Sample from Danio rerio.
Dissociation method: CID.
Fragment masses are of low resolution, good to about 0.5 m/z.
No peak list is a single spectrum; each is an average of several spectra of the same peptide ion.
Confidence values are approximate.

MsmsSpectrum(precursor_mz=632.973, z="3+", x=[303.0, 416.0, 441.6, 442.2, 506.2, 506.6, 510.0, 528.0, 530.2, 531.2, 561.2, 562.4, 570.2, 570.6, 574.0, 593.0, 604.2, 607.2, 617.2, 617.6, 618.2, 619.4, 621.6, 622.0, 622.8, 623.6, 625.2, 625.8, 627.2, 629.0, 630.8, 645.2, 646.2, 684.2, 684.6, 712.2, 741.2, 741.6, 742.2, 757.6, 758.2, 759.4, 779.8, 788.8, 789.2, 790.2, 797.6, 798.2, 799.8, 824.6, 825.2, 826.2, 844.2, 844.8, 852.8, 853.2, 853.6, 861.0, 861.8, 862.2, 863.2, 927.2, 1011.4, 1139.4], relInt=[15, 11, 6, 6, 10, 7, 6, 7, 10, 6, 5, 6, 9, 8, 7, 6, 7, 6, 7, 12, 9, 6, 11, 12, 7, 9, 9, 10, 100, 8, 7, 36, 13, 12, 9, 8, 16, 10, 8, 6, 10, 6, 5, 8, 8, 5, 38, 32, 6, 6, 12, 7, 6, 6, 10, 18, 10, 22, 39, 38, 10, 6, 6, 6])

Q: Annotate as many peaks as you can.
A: 303.0 [y2] | 416.0 [y3] | 530.2 [y4] | 645.2 [y5] | 758.2 [y6] | 844.8 [y15^2+] | 510.0 [b5] | 712.2 [b7] | 825.2 [b8] | 441.6 [b9^2+] | 1011.4 [b10] | 506.2 [b10^2+] | 1139.4 [b11] | 570.2 [b11^2+] | 684.2 [b13^2+] | 741.6 [b14^2+] | 797.6 [b15^2+] | 861.8 [b16^2+] | 617.6 [b12-H2O^2+] | 852.8 [b16-H2O^2+] | 789.2 [b15-NH3^2+ or b15-H2O^2+] | 646.2 [y5 isotope] | 826.2 [b8 isotope]

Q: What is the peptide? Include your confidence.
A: HADSVSDLGEQIDNLQR
Chance of being right: 99%

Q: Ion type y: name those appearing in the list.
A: y2, y3, y4, y5, y6 and y15.

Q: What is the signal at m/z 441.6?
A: m/z 441.6 is labelled b9^2+, which refers to the first 9 residues (HADSVSDLG), charge 2+.

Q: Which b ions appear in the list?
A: b5, b7, b8, b9, b10, b11, b13, b14, b15 and b16.